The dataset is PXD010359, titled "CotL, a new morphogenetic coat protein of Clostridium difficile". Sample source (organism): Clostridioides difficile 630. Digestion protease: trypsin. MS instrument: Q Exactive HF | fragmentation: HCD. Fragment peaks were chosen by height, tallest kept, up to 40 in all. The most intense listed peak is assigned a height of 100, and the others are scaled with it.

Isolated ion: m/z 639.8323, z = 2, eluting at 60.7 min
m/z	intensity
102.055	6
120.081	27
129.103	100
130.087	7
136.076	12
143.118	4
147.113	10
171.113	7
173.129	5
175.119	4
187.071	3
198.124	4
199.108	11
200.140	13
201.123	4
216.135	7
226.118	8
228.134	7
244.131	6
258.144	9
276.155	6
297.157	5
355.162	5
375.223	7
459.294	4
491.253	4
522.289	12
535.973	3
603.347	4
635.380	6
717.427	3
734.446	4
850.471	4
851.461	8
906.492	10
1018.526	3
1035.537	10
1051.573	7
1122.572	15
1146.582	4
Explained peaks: 147.113 is y1+; 276.155 is y2+; 375.223 is y3+; 522.289 is y4+; 635.380 is y5+; 734.446 is y6+; 906.492 is y8+; 1035.537 is y9+; 1122.572 is y10+; 244.131 is b2+; 130.087 is y1-NH3+; 258.144 is y2-H2O+; 717.427 is y6-NH3+; 226.118 is b2-H2O+; 355.162 is b3-H2O+; 129.103 is a1+; 216.135 is a2+; 187.071 is internal-EG; 459.294 is internal-VLFV; 102.055 is imm E; 120.081 is imm F
Leading candidate: [+57.0215]-VSEGDVLFVEK
Assignment confidence: 85%
Mods: carbamidomethylation on the N-terminus; Molecular formula: C57H91N13O20; Monoisotopic mass: 1277.6503 Da; Precursor error: -0.2 ppm; Backbone bonds with an ion: 9 of 10; Protein match: Large ribosomal subunit protein bL21 (rplU, Q18B24); Protein positions: 14-24; Species: Clostridioides difficile; Neutral mass: 1277.650 Da